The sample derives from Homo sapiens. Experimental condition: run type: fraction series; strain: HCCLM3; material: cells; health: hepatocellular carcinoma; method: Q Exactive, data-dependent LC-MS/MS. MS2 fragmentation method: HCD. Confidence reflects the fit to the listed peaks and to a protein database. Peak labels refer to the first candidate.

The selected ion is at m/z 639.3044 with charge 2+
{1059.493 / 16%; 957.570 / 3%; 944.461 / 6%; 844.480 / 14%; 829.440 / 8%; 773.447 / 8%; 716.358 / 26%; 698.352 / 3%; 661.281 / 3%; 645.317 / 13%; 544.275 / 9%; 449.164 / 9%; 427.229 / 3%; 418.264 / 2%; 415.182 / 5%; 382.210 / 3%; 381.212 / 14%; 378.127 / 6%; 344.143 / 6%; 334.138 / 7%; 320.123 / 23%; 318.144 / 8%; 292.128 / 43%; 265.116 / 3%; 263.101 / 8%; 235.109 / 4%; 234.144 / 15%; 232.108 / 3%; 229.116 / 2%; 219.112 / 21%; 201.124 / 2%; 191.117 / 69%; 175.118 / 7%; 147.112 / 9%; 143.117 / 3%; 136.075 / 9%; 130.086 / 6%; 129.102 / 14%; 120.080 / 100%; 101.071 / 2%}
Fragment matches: 147.112 -> y(1) +K | 234.144 -> y(2) +S | 381.212 -> y(3) +F | 544.275 -> y(4) +Y | 645.317 -> y(5) +T | 716.358 -> y(6) +A | 829.440 -> y(7) +I | 944.461 -> y(8) +D | 1059.493 -> y(9) +D | 219.112 -> b(2) +AF | 334.138 -> b(3) +D | 449.164 -> b(4) +D | 129.102 -> y(1)-H2O | 130.086 -> y(1)-NH3 | 698.352 -> y(6)-H2O | 191.117 -> a(2) | 201.124 -> int. DI-CO | 229.116 -> int. DI | 235.109 -> int. FS | 263.101 -> int. FD | 265.116 -> int. TY | 344.143 -> int. DDI | 378.127 -> int. FDD | 415.182 -> int. DDIA | 120.080 -> F immonium | 136.075 -> Y immonium
Proposed peptide: AFDDIATYFSK
Probability correct: 70%
Could also be: AFN[Deamidated]DIATYFSK, probability 20%
More than one sequence is compatible with the scan.
Precursor neutral mass: 1276.594 Da